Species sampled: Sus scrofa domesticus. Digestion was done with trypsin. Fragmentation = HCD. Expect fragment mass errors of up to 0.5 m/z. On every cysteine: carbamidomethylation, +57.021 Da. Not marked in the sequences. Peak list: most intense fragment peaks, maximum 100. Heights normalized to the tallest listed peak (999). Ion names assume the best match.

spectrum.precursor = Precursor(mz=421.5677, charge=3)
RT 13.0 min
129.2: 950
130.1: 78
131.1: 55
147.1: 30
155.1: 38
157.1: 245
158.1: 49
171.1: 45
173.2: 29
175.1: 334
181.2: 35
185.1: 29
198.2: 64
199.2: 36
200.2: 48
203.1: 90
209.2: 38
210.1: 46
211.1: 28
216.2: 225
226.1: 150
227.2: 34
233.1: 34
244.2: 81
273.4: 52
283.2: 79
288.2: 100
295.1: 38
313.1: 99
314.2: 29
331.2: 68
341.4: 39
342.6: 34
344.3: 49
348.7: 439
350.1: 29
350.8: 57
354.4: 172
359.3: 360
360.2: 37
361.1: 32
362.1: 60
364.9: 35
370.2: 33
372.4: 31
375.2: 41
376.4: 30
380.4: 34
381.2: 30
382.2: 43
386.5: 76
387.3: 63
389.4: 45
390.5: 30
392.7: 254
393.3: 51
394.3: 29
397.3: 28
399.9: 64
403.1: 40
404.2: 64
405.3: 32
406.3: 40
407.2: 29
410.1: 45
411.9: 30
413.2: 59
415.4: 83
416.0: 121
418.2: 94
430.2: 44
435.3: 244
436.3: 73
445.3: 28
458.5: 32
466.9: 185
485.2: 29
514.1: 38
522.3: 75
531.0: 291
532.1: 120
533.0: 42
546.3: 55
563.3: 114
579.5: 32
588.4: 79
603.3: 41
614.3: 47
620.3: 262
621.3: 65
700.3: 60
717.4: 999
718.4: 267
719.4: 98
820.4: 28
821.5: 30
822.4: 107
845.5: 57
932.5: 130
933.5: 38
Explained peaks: 175.1 is y1 +R | 288.2 is y2 +I | 435.3 is y3 +F | 563.3 is y4 +Q | 620.3 is y5 +G | 717.4 is y6 +P | 359.3 is y6²⁺ | 845.5 is y7 +K | 932.5 is y8 +S | 466.9 is y8²⁺ | 531.0 is y9²⁺ +K | 354.4 is y9³⁺ | 588.4 is y10²⁺ +D | 392.7 is y10³⁺ | 203.1 is b2 +SD | 331.2 is b3 +K | 418.2 is b4 +S | 700.3 is b7 +KPG | 157.1 is y1-H2O or b3-H2O²⁺ | 313.1 is b3-H2O or b6-H2O²⁺ | 436.3 is y3 isotope | 621.3 is y5 isotope | 718.4 is y6 isotope | 933.5 is y8 isotope
Potential peptides:
1) SDKSKPGQFIR: 0.99
PTMs: none; Elemental formula: C55H91N17O17; Bond coverage: 10 of 10; Observed mass: 1261.681 Da